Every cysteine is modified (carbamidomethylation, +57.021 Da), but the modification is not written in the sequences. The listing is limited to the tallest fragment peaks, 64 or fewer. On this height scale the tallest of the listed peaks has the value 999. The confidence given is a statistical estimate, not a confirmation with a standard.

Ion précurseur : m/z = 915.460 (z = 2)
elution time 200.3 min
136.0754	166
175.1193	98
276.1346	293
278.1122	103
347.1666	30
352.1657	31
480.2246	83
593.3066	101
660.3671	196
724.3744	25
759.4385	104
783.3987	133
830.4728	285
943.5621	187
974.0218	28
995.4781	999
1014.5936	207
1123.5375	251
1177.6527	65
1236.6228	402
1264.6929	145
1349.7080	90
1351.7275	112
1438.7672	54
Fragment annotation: 175.1193 [y1] | 347.1666 [y3] | 660.3671 [y6] | 759.4385 [y7] | 830.4728 [y8] | 943.5621 [y9] | 1014.5936 [y10] | 1177.6527 [y11] | 1264.6929 [y12] | 1351.7275 [y13] | 1438.7672 [y14] | 278.1122 [b2] | 136.0754 [imm. Y]
Candidate: YNNSSSYALAVSLLGDR
How sure: 90%
Molecular formula: C79H124N22O28
Monoisotopic mass: 1828.8955 Da
From protein: Membrane-bound lytic murein transglycosylase (PP_4798, Q88DM7)
Location: 344-360
Order taken from the database: Y1-N2, S12-L14, G15-D16

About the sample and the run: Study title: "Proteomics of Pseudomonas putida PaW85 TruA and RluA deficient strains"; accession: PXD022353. Sample organism: Pseudomonas putida KT2440. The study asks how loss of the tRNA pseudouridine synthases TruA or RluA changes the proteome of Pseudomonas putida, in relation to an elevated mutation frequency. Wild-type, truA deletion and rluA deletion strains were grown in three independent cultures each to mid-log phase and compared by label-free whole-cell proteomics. Sample conditions: strain: PaW85 (KT2440 isogenic); material: whole cells; genotype: truA deletion; medium: M9 glucose + casamino acids; time: mid-log phase. The proteins underwent trypsin digestion. Acquisition instrument: LTQ Orbitrap XL.